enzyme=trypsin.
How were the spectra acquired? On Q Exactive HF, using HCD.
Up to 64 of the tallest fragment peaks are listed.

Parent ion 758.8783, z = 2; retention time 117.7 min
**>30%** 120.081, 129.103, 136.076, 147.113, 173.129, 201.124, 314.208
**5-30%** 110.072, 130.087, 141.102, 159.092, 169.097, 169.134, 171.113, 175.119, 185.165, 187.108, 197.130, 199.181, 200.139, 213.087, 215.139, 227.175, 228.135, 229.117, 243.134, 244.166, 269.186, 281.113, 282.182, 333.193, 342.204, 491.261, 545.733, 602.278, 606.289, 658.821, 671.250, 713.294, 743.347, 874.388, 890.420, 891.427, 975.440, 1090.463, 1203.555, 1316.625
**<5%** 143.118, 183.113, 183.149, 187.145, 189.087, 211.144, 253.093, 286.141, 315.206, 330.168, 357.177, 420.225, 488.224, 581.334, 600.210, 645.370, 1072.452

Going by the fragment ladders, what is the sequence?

Converting the precursor at m/z 758.8783 (2+) to neutral mass gives 1515.742 Da.

y ions, from the C-terminus, starting at water plus a proton (19.018):
y1 147.113: +128.095 = K
y2 333.193: +186.080 = W
y3 420.225: +87.032 = S
y4 491.261: +71.036 = A
y5 606.289: +115.028 = D
y6 743.347: +137.058 = H
y7 874.388: +131.041 = M
y8 975.440: +101.052 = T
y9 1090.463: +115.023 = D
y10 1203.555: +113.092 = L/I
y11 1316.625: +113.070 = L/I
From the last y ion to the intact peptide (MH+): 200.12 = a gap (could be L/I + S, or T + V, in either order)

b ions, from the N-terminus, starting at a proton (1.007):
b2 201.124: +200.117 = a gap (could be L/I + S, or T + V, in either order)
b3 314.208: +113.084 = L/I

From these steps alone: (200.117 Da)LLDTMHDASWK. Read L as L or I.

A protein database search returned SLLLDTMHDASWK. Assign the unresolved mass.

Gap 200.117 -> SL (200.116)
Its calculated mass is 1515.739 Da, and the precursor gives 1515.742.

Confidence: 0.99
Peak labels:
201.124  b2+
173.129  a2+
314.208  b3+
147.113  y1+
129.103  y1-H2O+
1090.463  y9+
199.181  internal-LL-CO
110.072  imm. H
1203.555  y10+
130.087  y1-NH3+
159.092  imm. W
743.347  y6+
227.175  internal-LL
975.440  y8+
229.117  internal-LD
602.278  y10++
545.733  y9++
606.289  y5+
491.261  y4+
874.388  y7+
333.193  y2+
658.821  y11++
1316.625  y11+
342.204  internal-LLD
183.113  b2-H2O+
253.093  internal-HD
1072.452  y9-H2O+
330.168  internal-LDT
420.225  y3+
488.224  y8++